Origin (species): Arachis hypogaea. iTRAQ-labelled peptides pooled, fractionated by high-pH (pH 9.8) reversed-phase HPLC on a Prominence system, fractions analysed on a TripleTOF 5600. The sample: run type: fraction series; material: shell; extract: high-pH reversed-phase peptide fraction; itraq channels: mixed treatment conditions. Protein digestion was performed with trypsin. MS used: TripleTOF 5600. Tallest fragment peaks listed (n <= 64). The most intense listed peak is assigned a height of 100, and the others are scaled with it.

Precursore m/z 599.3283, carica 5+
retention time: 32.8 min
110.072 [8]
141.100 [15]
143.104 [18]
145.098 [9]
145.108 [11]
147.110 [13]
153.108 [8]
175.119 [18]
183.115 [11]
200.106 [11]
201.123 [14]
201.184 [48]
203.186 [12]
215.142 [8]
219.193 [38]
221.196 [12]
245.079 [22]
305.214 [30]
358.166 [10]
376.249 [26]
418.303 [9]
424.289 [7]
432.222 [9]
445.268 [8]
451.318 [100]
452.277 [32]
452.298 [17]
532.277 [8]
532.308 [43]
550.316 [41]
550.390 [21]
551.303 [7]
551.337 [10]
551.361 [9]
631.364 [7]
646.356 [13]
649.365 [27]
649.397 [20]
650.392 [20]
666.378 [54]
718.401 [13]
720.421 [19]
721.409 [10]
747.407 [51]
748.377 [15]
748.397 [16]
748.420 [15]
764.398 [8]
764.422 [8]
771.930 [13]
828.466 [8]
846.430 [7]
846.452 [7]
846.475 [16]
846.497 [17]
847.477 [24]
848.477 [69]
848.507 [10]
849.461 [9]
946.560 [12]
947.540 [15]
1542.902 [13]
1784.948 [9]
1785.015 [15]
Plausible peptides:
1. [+304.2054]-FVDISK[+304.2054]EDLELGDEDEVK[+304.2054] [0.90]
PTMs: an iTRAQ 8-plex tag on the N-terminus, an iTRAQ 8-plex tag on K6 and an iTRAQ 8-plex tag on K18 | Chemical formula: C111[13C]21H214N29[15N]3O45 | Calculated monoisotopic mass: 2991.6056 Da | Share of listed intensity explained: 29% | Bonds covered: 7 of 17 | Neutral mass: 2991.605 Da
What each peak is:
110.072 [8] (unassigned)
141.100 [15] (unassigned)
143.104 [18] (unassigned)
145.098 [9] (unassigned)
145.108 [11] (unassigned)
147.110 [13] (unassigned)
153.108 [8] (unassigned)
175.119 [18] (unassigned)
183.115 [11] (unassigned)
200.106 [11] (unassigned)
201.123 [14] (unassigned)
201.184 [48] (unassigned)
203.186 [12] (unassigned)
215.142 [8] (unassigned)
219.193 [38] (unassigned)
221.196 [12] (unassigned)
245.079 [22] (unassigned)
305.214 [30] (cleaved tag)
358.166 [10] (unassigned)
376.249 [26] (unassigned)
418.303 [9] (unassigned)
424.289 [7] (a1+)
432.222 [9] (unassigned)
445.268 [8] (unassigned)
451.318 [100] (y1+)
452.277 [32] (b1+)
452.298 [17] (unassigned)
532.277 [8] (unassigned)
532.308 [43] (unassigned)
550.316 [41] (unassigned)
550.390 [21] (y2+)
551.303 [7] (unassigned)
551.337 [10] (unassigned)
551.361 [9] (unassigned)
631.364 [7] (unassigned)
646.356 [13] (unassigned)
649.365 [27] (unassigned)
649.397 [20] (unassigned)
650.392 [20] (unassigned)
666.378 [54] (b3+)
718.401 [13] (unassigned)
720.421 [19] (unassigned)
721.409 [10] (unassigned)
747.407 [51] (unassigned)
748.377 [15] (unassigned)
748.397 [16] (unassigned)
748.420 [15] (unassigned)
764.398 [8] (unassigned)
764.422 [8] (unassigned)
771.930 [13] (b8++)
828.466 [8] (b9++)
846.430 [7] (unassigned)
846.452 [7] (unassigned)
846.475 [16] (unassigned)
846.497 [17] (unassigned)
847.477 [24] (unassigned)
848.477 [69] (b5-H2O+)
848.507 [10] (unassigned)
849.461 [9] (unassigned)
946.560 [12] (unassigned)
947.540 [15] (unassigned)
1542.902 [13] (unassigned)
1784.948 [9] (unassigned)
1785.015 [15] (b10+)
Apparently also in the isolation window: [+304.2054]-ASSVAQVVTTLQER (3+), giving y1+ 175.119, y3+ 432.222, b3+ 550.316, b5+ 720.421, b7+ 947.540